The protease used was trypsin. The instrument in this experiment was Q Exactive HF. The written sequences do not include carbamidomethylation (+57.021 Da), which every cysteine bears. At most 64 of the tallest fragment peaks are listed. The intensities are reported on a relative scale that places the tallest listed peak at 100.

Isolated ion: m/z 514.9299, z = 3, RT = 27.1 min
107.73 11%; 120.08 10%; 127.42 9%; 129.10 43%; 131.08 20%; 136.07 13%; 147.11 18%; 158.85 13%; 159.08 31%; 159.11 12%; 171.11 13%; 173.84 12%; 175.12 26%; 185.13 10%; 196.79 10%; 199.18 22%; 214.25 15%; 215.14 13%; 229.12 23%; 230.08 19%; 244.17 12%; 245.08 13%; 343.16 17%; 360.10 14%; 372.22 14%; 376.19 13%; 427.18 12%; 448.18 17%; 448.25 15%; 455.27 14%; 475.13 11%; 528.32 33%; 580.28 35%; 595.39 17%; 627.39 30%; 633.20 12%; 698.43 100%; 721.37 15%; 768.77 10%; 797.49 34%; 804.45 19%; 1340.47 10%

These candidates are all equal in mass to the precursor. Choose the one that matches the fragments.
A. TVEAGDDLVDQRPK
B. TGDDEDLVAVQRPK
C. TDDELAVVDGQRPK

Answer: B

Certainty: 99%
Identified fragments: y_1-H2O at 129.10 | a_2 at 131.08 | y_1 at 147.11 | b_2 at 159.08 | y_2 at 244.17 | int DDE at 360.10 | int AVQR at 455.27 | int DDED at 475.13 | y_4 at 528.32 | y_5 at 627.39 | b_6 at 633.20 | y_6 at 698.43 | y_13(2+) at 721.37 | y_7 at 797.49